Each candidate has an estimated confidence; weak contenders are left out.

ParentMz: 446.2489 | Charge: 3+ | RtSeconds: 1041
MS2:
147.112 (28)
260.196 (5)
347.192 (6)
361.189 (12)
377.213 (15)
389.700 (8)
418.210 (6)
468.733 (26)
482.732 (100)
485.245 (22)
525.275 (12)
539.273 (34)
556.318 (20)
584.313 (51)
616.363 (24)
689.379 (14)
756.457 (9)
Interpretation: GRAEAVHGGELLK
Match confidence: 0.99
Modifications: none
Chemical formula: C57H97N19O18
Error: -0.8 ppm
Explained intensity: 83%
Labelled peaks:
147.112 y1+
260.196 y2+
361.189 b7++
377.213 y7++
389.700 b8++
418.210 b9++
482.732 b10++
485.245 b5+
539.273 b11++
556.318 a6+
584.313 b6+
616.363 y6+

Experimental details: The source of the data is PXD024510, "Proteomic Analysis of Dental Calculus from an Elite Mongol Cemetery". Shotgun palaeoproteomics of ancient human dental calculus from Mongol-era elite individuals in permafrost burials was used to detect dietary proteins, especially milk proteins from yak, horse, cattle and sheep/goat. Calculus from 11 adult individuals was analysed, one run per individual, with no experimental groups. Recorded for this sample: organism: Homo sapiens; material: dental calculus (archaeological); extract: SP3 protein extraction, trypsin digest. Protease: trypsin.